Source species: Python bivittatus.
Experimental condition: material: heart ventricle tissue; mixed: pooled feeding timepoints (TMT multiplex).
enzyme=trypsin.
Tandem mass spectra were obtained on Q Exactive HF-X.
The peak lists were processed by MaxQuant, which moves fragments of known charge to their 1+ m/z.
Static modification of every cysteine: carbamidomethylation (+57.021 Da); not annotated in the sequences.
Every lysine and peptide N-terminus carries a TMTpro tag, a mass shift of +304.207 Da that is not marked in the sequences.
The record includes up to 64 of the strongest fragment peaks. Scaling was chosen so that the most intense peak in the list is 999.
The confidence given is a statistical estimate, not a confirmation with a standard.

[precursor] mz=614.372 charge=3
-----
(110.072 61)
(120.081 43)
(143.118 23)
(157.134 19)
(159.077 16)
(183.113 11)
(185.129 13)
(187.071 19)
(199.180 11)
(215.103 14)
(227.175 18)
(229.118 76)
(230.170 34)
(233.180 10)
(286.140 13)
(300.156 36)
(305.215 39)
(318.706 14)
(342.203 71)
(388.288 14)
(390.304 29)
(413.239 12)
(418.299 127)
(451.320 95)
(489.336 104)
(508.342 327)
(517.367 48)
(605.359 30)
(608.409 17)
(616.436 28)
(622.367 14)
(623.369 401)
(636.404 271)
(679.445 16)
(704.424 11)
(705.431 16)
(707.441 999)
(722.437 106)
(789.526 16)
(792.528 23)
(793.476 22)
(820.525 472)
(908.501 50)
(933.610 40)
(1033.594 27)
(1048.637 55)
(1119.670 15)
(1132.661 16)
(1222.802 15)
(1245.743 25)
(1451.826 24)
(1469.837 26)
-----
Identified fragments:
  451.320 y1
  508.342 y2
  623.369 y3
  722.437 y4
  793.476 y5
  908.501 y6
  418.299 b1
  489.336 b2
  636.404 b3
  707.441 b4
  820.525 b5
  933.610 b6
  1048.637 b7
  1119.670 b8
  605.359 y3-H2O
  704.424 y4-H2O
  390.304 a1
  608.409 a3
  679.445 a4
  792.528 a5
  157.134 int AI-CO
  159.077 int DA-CO
  185.129 int AI
  187.071 int DA
  199.180 int IL-CO
  215.103 int VD
  227.175 int IL
  229.118 int LD
  286.140 int DAV
  300.156 int LDA
  342.203 int ILD
  413.239 int AILD
  120.081 immonium F
  305.215 cleaved tag
Peptide candidates:
1. IAFAILDAVDGK - near certain
PTMs: only the fixed ones
Bond coverage: 11 of 11
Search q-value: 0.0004
Protein: E3 SUMO-protein ligase RanBP2 (LOC103050703, A0A9F2QBW1)
Observed mass: 1840.094 Da